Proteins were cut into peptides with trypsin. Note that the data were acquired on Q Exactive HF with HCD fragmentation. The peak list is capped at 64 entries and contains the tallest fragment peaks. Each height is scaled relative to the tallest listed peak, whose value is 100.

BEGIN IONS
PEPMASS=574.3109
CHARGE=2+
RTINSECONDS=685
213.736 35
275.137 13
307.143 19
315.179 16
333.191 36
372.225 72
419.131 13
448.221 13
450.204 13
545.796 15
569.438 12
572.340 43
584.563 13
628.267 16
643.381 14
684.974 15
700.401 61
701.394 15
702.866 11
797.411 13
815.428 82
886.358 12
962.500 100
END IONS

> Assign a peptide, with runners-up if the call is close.
GKFDGAK[+72.0211]GPAK 90%

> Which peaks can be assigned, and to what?
b3-H2O (315.18); b3 (333.19); y4 (372.23); b4 (448.22); y10^2+ (545.80); y5 (572.34); y6 (643.38); y7 (700.40); y8-H2O (797.41); y8 (815.43); y9 (962.50)

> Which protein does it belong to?
High mobility group protein B3 (HMGB3, O15347), residues 164 to 174.

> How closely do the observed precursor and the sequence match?
Calc. m/z 574.3089, error +3.4 ppm.